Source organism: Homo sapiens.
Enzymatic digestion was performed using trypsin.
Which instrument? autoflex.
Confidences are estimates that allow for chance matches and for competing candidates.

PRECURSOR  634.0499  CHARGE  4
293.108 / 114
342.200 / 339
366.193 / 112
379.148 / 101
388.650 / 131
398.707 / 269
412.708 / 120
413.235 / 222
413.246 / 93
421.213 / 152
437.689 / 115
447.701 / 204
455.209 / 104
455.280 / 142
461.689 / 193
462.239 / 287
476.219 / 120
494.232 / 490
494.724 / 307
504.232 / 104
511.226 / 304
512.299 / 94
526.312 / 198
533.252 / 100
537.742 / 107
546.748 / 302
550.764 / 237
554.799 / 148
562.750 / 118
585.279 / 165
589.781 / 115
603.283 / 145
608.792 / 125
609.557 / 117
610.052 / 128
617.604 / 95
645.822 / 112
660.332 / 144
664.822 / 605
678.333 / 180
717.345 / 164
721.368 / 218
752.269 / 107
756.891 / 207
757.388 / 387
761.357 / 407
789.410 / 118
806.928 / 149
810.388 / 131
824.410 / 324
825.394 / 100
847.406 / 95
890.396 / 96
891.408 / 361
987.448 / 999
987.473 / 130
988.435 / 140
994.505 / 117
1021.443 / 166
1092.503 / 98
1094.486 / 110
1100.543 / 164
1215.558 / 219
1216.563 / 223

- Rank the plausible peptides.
  IKS(+79.97)HNDFVAILDLPEGEHQYK
Est. probability: 99%

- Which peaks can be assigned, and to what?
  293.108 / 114 ?
342.200 / 339 internal-ILD
366.193 / 112 ?
379.148 / 101 b6-H2O^2
388.650 / 131 ?
398.707 / 269 ?
412.708 / 120 b7-H3PO4^2
413.235 / 222 internal-AILD
413.246 / 93 ?
421.213 / 152 y3-NH3
437.689 / 115 ?
447.701 / 204 ?
455.209 / 104 internal-DLPE
455.280 / 142 ?
461.689 / 193 b7^2
462.239 / 287 b8-H3PO4^2
476.219 / 120 ?
494.232 / 490 y8^2
494.724 / 307 ?
504.232 / 104 ?
511.226 / 304 b8^2
512.299 / 94 ?
526.312 / 198 ?
533.252 / 100 ?
537.742 / 107 b9-H2O^2
546.748 / 302 b9^2
550.764 / 237 y9^2
554.799 / 148 ?
562.750 / 118 ?
585.279 / 165 ?
589.781 / 115 ?
603.283 / 145 b10^2
608.792 / 125 ?
609.557 / 117 p-H3PO4^4
610.052 / 128 ?
617.604 / 95 ?
645.822 / 112 ?
660.332 / 144 ?
664.822 / 605 y11^2
678.333 / 180 ?
717.345 / 164 b12^2
721.368 / 218 y12^2
752.269 / 107 ?
756.891 / 207 y13^2
757.388 / 387 ?
761.357 / 407 y6
789.410 / 118 ?
806.928 / 149 ?
810.388 / 131 ?
824.410 / 324 b7-H3PO4
825.394 / 100 ?
847.406 / 95 ?
890.396 / 96 y7
891.408 / 361 ?
987.448 / 999 y8
987.473 / 130 ?
988.435 / 140 ?
994.505 / 117 y17^2
1021.443 / 166 b8
1092.503 / 98 b9
1094.486 / 110 ?
1100.543 / 164 y9
1215.558 / 219 y10
1216.563 / 223 y10 iso1

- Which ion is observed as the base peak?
  The ion observed at m/z 987.448 is y8. It represents the last 8 residues (PEGEHQYK), charge 1+.